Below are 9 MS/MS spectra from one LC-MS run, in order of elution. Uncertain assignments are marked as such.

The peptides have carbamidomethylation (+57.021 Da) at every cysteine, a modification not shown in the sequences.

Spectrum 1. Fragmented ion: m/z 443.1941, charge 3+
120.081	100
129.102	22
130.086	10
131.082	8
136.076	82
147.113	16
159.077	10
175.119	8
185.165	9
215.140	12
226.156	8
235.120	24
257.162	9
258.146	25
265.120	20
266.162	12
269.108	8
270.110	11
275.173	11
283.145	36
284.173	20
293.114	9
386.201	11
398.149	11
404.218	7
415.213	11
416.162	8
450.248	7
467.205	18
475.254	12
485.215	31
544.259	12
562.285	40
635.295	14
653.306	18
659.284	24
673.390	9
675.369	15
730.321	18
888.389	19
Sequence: FYEGTADEMHK
Confidence: very strong
PTMs: none | Calculated monoisotopic mass: 1326.5551 Da | Precursor mass error: +4.1 ppm | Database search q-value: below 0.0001 | Precursor neutral mass: 1326.560 Da
Matched peaks:
| m/z | ion |
|---|---|
| 147.113 | y_1 |
| 284.173 | y_2 |
| 415.213 | y_3 |
| 544.259 | y_4 |
| 659.284 | y_5 |
| 730.321 | y_6 |
| 888.389 | y_8 |
| 129.102 | y_1-H2O |
| 130.086 | y_1-NH3 |
| 266.162 | y_2-H2O |
| 283.145 | a_2 |
| 131.082 | int. GT-CO |
| 159.077 | int. GT |
| 265.120 | int. YE-CO |
| 269.108 | int. MH |
| 293.114 | int. YE |
| 398.149 | int. EMH |
| 120.081 | imm(F) |
| 136.076 | imm(Y) |

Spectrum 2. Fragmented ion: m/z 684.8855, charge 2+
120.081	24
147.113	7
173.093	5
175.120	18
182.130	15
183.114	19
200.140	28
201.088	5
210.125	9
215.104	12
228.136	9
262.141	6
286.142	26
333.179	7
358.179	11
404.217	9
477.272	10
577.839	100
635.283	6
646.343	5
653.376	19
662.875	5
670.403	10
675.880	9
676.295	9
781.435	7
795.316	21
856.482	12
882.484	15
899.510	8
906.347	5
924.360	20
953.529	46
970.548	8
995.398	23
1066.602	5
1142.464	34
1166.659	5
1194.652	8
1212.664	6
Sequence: VDALATQPLRER
Confidence: very strong
PTMs: none | Calculated monoisotopic mass: 1367.7521 Da | Precursor mass error: +3.2 ppm | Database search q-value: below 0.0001 | Source protein: Apolipoprotein E (APOE, Q7M2U7) | Protein's organism: Zalophus californianus | Precursor neutral mass: 1367.756 Da
Matched peaks:
| m/z | ion |
|---|---|
| 175.120 | y_1 |
| 670.403 | y_5 |
| 899.510 | y_7 |
| 970.548 | y_8 |
| 577.839 | y_10^2 |
| 215.104 | b_2 |
| 286.142 | b_3 |
| 1194.652 | b_11 |
| 653.376 | y_5-NH3 |
| 781.435 | y_6-NH3 |
| 882.484 | y_7-NH3 |
| 953.529 | y_8-NH3 |
| 1066.602 | y_9-NH3 |
| 1166.659 | a_11 |
| 675.880 | p-H2O^2 |
| 173.093 | int. AT |

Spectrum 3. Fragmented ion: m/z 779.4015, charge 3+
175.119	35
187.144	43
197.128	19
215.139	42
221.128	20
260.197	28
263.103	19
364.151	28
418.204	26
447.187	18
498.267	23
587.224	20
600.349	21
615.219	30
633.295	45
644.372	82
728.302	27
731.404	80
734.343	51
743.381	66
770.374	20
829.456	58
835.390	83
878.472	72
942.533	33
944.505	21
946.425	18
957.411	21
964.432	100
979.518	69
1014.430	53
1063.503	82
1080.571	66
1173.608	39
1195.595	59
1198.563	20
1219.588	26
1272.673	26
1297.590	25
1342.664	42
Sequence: KTEGVTLTNATGVVETTSQAGDR picked at isotope +1
Confidence: strong
PTMs: none | Calculated monoisotopic mass: 2334.1663 Da | Precursor neutral mass: 2335.183 Da (M+1 peak)
Matched peaks:
| m/z | ion |
|---|---|
| 175.119 | y_1 |
| 418.204 | y_4 |
| 633.295 | y_6 |
| 734.343 | y_7 |
| 835.390 | y_8 |
| 964.432 | y_9 |
| 1063.503 | y_10 |
| 1219.588 | y_12 |
| 944.505 | b_9 |
| 1173.608 | b_12 |
| 1272.673 | b_13 |
| 946.425 | y_9-H2O |

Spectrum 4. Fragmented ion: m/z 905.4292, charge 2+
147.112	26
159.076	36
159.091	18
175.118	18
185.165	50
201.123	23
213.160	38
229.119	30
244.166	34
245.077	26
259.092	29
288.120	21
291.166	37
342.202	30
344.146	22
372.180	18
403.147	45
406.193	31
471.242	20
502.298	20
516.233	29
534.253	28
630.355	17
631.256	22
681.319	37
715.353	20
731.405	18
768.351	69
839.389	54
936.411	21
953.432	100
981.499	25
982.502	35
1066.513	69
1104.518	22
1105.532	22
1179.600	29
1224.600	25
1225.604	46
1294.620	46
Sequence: SAEDLDLLNASFQDGSK
Confidence: very strong
PTMs: none | Calculated monoisotopic mass: 1808.8428 Da | Precursor mass error: +0.6 ppm | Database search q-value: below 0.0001 | Source protein: Synaptojanin-1 (SYNJ1, A0A6J2CAE8) | Protein's organism: Zalophus californianus | Precursor neutral mass: 1808.844 Da
Matched peaks:
| m/z | ion |
|---|---|
| 147.112 | y_1 |
| 291.166 | y_3 |
| 406.193 | y_4 |
| 534.253 | y_5 |
| 681.319 | y_6 |
| 768.351 | y_7 |
| 839.389 | y_8 |
| 953.432 | y_9 |
| 1066.513 | y_10 |
| 1179.600 | y_11 |
| 1294.620 | y_12 |
| 159.076 | b_2 |
| 288.120 | b_3 |
| 403.147 | b_4 |
| 516.233 | b_5 |
| 631.256 | b_6 |
| 936.411 | y_9-NH3 |
| 201.123 | int. DL-CO |
| 229.119 | int. DL |
| 245.077 | int. ED |
| 342.202 | int. LDL |
| 344.146 | int. DLD |

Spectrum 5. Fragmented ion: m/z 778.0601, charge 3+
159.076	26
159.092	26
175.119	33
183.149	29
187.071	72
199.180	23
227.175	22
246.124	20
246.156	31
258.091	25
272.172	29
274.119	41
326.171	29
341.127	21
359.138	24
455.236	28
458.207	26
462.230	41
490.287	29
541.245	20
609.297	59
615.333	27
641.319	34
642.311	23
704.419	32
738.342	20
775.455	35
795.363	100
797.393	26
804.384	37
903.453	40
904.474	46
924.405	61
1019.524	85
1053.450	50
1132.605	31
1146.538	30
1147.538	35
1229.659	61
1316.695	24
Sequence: GEVPCTVTTASPLDEATLTELK
Confidence: strong
PTMs: only the fixed ones | Calculated monoisotopic mass: 2331.1516 Da | Precursor mass error: +3.0 ppm | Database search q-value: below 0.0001 | Source protein: ATP synthase peripheral stalk subunit OSCP, mitochondrial (ATP5PO, A0A6J2CHL4) | Protein's organism: Zalophus californianus | Precursor neutral mass: 2331.158 Da
Matched peaks:
| m/z | ion |
|---|---|
| 490.287 | y_4 |
| 704.419 | y_6 |
| 775.455 | y_7 |
| 1019.524 | y_9 |
| 1132.605 | y_10 |
| 1229.659 | y_11 |
| 615.333 | y_11^2 |
| 1316.695 | y_12 |
| 187.071 | b_2 |
| 159.076 | a_2 |
| 326.171 | int. EVP |
| 341.127 | int. PCT-H2O |
| 359.138 | int. PCT |
| 458.207 | int. VPCT |
Probable co-eluting peptide: AFVHWYVGEGMEEGEFSEAR, charge 3, m/z 777.35; its peaks: y_1 175.119, y_2 246.156, b_4 455.236, y_4 462.230, y_5 609.297, b_5 641.319, y_6 738.342, y_7 795.363, b_6 804.384, b_7 903.453, y_8 924.405, y_9 1053.450, b_10 1146.538

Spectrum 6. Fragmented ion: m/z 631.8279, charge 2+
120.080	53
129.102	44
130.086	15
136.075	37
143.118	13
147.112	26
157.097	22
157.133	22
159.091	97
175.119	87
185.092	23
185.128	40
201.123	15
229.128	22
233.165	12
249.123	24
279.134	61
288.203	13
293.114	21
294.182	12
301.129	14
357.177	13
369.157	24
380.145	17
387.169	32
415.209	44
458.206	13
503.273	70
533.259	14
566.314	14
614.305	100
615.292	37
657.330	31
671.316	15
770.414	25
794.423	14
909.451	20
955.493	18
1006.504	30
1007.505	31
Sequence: IGGESVGDLM(+15.99)IR
Confidence: moderate
Precursor neutral mass: 1261.641 Da
Matched peaks:
| m/z | ion |
|---|---|
| 175.119 | y_1 |
| 288.203 | y_2 |
| 357.177 | b_4 |
| 143.118 | a_2 |

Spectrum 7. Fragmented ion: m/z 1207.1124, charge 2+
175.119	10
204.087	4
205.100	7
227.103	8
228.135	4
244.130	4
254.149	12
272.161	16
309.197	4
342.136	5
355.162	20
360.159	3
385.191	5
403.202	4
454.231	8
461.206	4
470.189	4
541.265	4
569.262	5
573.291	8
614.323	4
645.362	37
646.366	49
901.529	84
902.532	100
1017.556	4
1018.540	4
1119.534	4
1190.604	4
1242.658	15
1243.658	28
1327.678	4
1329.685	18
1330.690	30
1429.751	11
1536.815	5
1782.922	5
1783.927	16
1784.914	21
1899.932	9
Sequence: GLTMLDPEQVSPEDPGAQFLIR
Confidence: strong
PTMs: none | Calculated monoisotopic mass: 2412.1995 Da | Precursor mass error: +4.4 ppm | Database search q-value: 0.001 | Source protein: SUMO-activating enzyme subunit 1 (SAE1, A0A6J2F2W9) | Protein's organism: Zalophus californianus | Precursor neutral mass: 2412.210 Da
Matched peaks:
| m/z | ion |
|---|---|
| 175.119 | y_1 |
| 901.529 | y_8 |
| 1242.658 | y_11 |
| 1329.685 | y_12 |
| 1782.922 | y_16 |
| 272.161 | b_3 |
| 403.202 | b_4 |
| 254.149 | b_3-H2O |
| 385.191 | b_4-H2O |
| 355.162 | int. PEQ |
| 360.159 | int. MLD |
| 454.231 | int. PEQV |
| 461.206 | int. TMLD |
| 470.189 | int. DPEQ |
| 541.265 | int. PEQVS |

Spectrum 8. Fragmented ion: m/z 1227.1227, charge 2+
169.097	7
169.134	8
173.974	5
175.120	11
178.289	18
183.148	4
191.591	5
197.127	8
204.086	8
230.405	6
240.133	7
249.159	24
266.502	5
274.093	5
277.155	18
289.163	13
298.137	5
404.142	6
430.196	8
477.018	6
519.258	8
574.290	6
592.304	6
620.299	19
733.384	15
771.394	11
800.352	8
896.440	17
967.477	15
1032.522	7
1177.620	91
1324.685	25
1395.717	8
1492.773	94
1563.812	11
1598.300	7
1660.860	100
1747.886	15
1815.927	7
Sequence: YILSDNSPAPAFPLAYLTTENR
Confidence: very strong
PTMs: none | Calculated monoisotopic mass: 2452.2274 Da | Precursor mass error: +1.4 ppm | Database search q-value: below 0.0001 | Source protein: Carnitine O-palmitoyltransferase 2, mitochondrial (CPT2, A0A6J2BFH6) | Protein's organism: Zalophus californianus | Precursor neutral mass: 2452.231 Da
Matched peaks:
| m/z | ion |
|---|---|
| 175.120 | y_1 |
| 289.163 | y_2 |
| 519.258 | y_4 |
| 620.299 | y_5 |
| 733.384 | y_6 |
| 896.440 | y_7 |
| 967.477 | y_8 |
| 1177.620 | y_10 |
| 1324.685 | y_11 |
| 1395.717 | y_12 |
| 1492.773 | y_13 |
| 1563.812 | y_14 |
| 1660.860 | y_15 |
| 1747.886 | y_16 |
| 1032.522 | y_19^2 |
| 277.155 | b_2 |
| 592.304 | b_5 |
| 574.290 | b_5-H2O |
| 1815.927 | b_17-H2O |
| 249.159 | a_2 |
| 169.097 | int. PA |
| 240.133 | int. APA |
| 404.142 | int. SDNS |

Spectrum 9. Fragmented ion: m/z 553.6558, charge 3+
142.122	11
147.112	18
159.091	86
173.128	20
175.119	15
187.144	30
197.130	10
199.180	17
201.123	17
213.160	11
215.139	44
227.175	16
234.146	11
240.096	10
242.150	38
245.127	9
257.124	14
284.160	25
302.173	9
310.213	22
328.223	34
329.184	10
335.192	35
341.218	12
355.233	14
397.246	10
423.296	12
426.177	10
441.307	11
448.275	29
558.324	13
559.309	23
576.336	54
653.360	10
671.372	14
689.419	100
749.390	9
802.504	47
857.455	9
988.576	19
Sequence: LTSIQQWLIQLTSK
Confidence: very strong
PTMs: none | Calculated monoisotopic mass: 1657.9403 Da | Precursor mass error: +3.2 ppm | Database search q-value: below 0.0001 | Source protein: ATP synthase subunit a (ATPase 6, Q08HK9) | Protein's organism: Zalophus californianus | Precursor neutral mass: 1657.946 Da
Matched peaks:
| m/z | ion |
|---|---|
| 147.112 | y_1 |
| 234.146 | y_2 |
| 335.192 | y_3 |
| 448.275 | y_4 |
| 576.336 | y_5 |
| 689.419 | y_6 |
| 802.504 | y_7 |
| 988.576 | y_8 |
| 215.139 | b_2 |
| 302.173 | b_3 |
| 671.372 | b_6 |
| 857.455 | b_7 |
| 558.324 | y_5-H2O |
| 559.309 | y_5-NH3 |
| 197.130 | b_2-H2O |
| 284.160 | b_3-H2O |
| 397.246 | b_4-H2O |
| 653.360 | b_6-H2O |
| 187.144 | a_2 |
| 173.128 | int. SI-CO |
| 199.180 | int. LI-CO |
| 201.123 | int. SI |
| 227.175 | int. LI |
| 242.150 | int. IQ |
| 257.124 | int. QQ |
| 329.184 | int. SIQ |
| 355.233 | int. LIQ |
| 159.091 | imm(W) |

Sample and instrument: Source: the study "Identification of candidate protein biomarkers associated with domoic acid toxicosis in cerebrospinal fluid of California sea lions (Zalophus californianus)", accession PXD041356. The sample was taken from Zalophus californianus. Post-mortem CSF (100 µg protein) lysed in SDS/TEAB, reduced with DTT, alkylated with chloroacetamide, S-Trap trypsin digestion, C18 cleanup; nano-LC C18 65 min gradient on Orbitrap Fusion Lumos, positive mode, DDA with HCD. Conditions of this sample: material: cerebrospinal fluid; setting: stranded animals in rehabilitation, collected post-mortem. Protease: trypsin. The peptides were measured on Orbitrap Fusion Lumos.